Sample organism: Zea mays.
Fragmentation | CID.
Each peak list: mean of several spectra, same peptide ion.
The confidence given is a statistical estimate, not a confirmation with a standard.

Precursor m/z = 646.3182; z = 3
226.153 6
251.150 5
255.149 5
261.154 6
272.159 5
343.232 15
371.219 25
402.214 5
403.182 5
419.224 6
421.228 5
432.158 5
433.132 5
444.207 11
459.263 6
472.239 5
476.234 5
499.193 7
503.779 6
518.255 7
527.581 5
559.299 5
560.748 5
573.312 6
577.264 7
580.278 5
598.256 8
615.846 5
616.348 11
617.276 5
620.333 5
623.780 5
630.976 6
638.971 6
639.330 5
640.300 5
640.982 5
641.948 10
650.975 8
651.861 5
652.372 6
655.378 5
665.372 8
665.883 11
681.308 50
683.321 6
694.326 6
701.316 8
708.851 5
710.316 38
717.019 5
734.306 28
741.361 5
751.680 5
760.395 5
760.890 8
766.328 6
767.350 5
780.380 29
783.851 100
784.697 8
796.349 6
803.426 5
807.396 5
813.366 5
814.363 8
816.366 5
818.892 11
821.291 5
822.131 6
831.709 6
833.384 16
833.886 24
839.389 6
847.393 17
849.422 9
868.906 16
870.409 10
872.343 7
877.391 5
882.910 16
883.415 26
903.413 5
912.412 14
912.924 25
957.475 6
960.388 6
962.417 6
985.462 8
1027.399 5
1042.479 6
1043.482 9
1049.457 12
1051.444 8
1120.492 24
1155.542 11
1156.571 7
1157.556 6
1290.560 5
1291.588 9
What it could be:
  LSAVFEGLASDLHSYDGR | high
Modified residues: none
Formula: C85H129N23O29
Intensity explained: 40%
Bonds covered: 12 of 17
Order not fixed by the main ion series: H13-R18
Assignments: {"b3": 272.159, "a4": 343.232, "b4": 371.219, "y10(2+)": 560.748, "y11(2+)": 617.276, "precursor-18(3+)": 640.300, "y13-18(2+)": 701.316, "y13(2+)": 710.316, "y6": 734.306, "y14(2+)": 783.851, "y15(2+)": 833.384, "y15(2+)+i": 833.886, "y7": 847.393, "y16(2+)": 868.906, "y17-18(2+)": 903.413, "y17(2+)": 912.412, "y17(2+)+i": 912.924, "b10-18": 957.475, "y8": 962.417, "y9": 1049.457, "y10": 1120.492, "y12": 1290.560}